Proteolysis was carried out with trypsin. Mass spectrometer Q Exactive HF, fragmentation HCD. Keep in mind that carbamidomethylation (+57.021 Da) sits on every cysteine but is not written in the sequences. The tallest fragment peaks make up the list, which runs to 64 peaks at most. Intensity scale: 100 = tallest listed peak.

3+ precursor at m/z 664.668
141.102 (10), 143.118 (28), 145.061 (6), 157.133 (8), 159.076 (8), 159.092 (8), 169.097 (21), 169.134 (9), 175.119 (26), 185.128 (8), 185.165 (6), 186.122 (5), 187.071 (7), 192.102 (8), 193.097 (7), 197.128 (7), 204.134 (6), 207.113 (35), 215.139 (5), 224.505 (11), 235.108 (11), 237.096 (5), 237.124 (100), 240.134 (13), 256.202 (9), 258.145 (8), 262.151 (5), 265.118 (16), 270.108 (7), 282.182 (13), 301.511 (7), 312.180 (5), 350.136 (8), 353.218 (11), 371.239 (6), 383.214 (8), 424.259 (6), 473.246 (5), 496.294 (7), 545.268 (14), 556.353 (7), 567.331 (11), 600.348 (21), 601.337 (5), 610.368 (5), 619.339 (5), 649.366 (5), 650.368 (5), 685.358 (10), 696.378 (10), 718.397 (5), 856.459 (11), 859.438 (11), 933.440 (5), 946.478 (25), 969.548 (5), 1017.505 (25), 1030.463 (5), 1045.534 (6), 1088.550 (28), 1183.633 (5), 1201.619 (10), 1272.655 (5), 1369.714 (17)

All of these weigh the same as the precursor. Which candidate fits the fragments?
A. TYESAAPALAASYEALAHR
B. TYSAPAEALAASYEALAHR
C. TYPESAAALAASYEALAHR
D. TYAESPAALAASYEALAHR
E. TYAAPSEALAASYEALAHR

(A)
Matches (b and y ions) = 15 for A, 13 for B, 13 for C, 13 for D and 13 for E.

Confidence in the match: firm, 99%
Fragment ions: int AP-CO 141.10; int AL-CO 157.13; int SA 159.08; int AP 169.10; y1 175.12; int AL 185.13; a2 237.12; int AAP 240.13; b2 265.12; int PAL 282.18; y2 312.18; int APAL 353.22; y3 383.21; y4 496.29; y5 567.33; y13++ 685.36; y6 696.38; y7 859.44; y8 946.48; y9 1017.51; y10 1088.55; y11-H2O 1183.63; y11 1201.62; y12 1272.66; y13 1369.71